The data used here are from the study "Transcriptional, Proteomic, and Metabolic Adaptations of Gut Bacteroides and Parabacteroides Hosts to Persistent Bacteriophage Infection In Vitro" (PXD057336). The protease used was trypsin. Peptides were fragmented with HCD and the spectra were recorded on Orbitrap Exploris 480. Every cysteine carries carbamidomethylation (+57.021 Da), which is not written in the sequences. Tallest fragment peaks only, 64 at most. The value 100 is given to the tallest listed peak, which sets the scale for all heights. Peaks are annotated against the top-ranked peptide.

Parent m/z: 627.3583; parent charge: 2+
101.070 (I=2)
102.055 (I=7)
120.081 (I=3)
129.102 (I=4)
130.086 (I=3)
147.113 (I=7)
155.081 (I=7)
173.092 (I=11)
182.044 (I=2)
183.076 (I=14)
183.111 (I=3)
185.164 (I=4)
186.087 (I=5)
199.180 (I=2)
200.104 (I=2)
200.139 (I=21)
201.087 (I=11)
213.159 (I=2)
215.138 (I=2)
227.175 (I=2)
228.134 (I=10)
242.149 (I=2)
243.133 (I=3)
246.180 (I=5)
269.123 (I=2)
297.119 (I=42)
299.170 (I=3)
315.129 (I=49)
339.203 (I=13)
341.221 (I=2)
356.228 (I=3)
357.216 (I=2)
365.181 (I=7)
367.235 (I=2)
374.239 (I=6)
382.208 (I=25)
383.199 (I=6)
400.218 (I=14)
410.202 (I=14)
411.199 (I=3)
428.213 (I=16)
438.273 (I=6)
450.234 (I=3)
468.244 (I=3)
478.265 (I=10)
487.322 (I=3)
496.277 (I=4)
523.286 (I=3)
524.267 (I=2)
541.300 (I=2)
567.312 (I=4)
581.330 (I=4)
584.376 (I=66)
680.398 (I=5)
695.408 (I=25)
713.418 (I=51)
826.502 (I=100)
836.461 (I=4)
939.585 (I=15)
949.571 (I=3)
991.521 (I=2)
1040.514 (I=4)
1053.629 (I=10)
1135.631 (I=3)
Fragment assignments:
  101.07 imm. Q
  102.06 a1
  129.10 y1-H2O
  130.09 y1-NH3
  147.11 y1
  173.09 a2
  183.08 b2-H2O
  186.09 AN internal
  199.18 II-CO internal
  200.14 NI-CO internal
  201.09 b2
  215.14 IE-CO internal
  227.18 II internal
  228.13 NI internal
  242.15 LQ internal
  243.13 IE internal
  246.18 y2
  297.12 b3-H2O
  299.17 ANI internal
  315.13 b3
  339.20 PLQ internal
  341.22 NII internal
  356.23 y3-H2O
  357.22 y6^2
  374.24 y3
  400.22 a4
  410.20 b4-H2O
  428.21 b4
  438.27 PLQV internal
  468.24 EPLQ internal
  487.32 y4
  523.29 b5-H2O
  524.27 b5-NH3
  541.30 b5
  584.38 y5
  695.41 y6-H2O
  713.42 y6
  826.50 y7
  939.59 y8
  1053.63 y9
Proposed sequence: EANIIEPLQVK [high]
Precursor mass error: -0.5 ppm
Bonds covered: 9 of 10
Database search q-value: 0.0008
Neutral mass: 1252.702 Da
Termini: one end was not made by the enzyme
Residues the ladder does not order: E1-A2